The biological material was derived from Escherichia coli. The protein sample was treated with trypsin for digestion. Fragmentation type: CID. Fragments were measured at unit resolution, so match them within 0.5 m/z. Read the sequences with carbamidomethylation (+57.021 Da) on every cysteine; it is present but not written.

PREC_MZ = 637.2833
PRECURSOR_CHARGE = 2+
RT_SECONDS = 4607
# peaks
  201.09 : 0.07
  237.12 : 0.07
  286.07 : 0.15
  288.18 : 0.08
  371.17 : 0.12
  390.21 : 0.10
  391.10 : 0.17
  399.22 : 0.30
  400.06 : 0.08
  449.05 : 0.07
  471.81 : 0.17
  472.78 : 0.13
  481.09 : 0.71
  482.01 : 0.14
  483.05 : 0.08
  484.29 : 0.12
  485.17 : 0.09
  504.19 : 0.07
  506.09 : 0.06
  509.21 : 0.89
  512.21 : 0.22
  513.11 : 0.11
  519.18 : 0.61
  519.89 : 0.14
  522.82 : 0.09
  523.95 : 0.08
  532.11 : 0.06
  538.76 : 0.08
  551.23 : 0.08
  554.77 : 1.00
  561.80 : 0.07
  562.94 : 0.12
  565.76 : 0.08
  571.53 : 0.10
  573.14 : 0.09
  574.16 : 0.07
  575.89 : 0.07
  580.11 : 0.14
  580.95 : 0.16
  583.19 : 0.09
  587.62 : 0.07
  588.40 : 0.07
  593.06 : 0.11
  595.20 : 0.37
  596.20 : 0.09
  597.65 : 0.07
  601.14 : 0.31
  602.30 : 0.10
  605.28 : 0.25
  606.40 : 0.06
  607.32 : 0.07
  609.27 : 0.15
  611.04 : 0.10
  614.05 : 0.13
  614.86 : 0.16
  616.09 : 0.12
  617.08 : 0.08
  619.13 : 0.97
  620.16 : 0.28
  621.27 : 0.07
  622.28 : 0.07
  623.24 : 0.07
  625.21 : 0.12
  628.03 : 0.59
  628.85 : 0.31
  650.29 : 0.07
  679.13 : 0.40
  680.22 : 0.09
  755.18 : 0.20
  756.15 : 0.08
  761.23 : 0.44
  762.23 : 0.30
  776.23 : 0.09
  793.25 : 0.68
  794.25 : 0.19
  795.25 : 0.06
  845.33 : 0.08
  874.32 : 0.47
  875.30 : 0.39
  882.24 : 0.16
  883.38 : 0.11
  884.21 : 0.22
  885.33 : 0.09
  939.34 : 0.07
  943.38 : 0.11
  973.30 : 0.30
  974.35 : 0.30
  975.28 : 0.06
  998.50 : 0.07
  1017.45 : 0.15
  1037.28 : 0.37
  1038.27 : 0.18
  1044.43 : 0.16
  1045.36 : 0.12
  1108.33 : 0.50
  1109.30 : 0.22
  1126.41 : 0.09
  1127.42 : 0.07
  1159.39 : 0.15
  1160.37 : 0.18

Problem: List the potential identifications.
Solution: LLYECNPM(+15.99)AF
Probability: 0.95
Other candidates: LLYECNP(+15.99)MAF, 0.05

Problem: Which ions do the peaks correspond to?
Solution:
y2: 237.12
b3: 390.21
y4: 481.09
y4 isotope: 482.01
b4: 519.18
y5: 595.20
y5 isotope: 596.20
prec-H2O 2+: 628.03
b5: 679.13
b5 isotope: 680.22
y6: 755.18
y6 isotope: 756.15
b6-NH3: 776.23
b6: 793.25
b6 isotope: 794.25
y7: 884.21
y7 isotope: 885.33
b8: 1037.28
b8 isotope: 1038.27
b9: 1108.33
b9 isotope: 1109.30
y9: 1160.37